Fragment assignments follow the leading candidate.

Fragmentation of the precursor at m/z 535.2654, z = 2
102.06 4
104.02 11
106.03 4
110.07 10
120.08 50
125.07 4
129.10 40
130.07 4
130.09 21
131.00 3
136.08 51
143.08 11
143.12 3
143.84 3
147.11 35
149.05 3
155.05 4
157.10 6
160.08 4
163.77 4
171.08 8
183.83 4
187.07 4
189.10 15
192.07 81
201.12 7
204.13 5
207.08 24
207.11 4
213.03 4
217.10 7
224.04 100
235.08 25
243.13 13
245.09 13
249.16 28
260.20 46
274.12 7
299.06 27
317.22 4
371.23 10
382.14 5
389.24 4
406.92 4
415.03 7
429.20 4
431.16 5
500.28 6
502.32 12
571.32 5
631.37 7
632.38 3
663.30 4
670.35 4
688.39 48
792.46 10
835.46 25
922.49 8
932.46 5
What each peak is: 147.11 = y1 +K, 260.20 = y2 +L, 389.24 = y3 +E, 502.32 = y4 +L, 631.37 = y5 +E, 688.39 = y6 +G, 835.46 = y7 +F, 922.49 = y8 +S, 235.08 = b2 +M(ox)S, 382.14 = b3 +F, 129.10 = y1-H2O, 130.09 = y1-NH3, 371.23 = y3-H2O, 171.08 = b2-CH4SO, 207.08 = a2, 429.20 = internal GELE, 102.06 = imm E, 120.08 = imm F
Peptide call: M(ox)SFGELELK (99%)
PTMs: oxidation on M1
Calculated mass: 1068.5161 Da
Species: Bacillus subtilis

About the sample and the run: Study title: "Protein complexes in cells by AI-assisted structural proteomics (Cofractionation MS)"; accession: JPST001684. Sample: Bacillus subtilis subsp. subtilis str. 168. Conditions of this sample: strain: 168. Peptides were produced with trypsin as the protease. Note that the instrument was Q Exactive.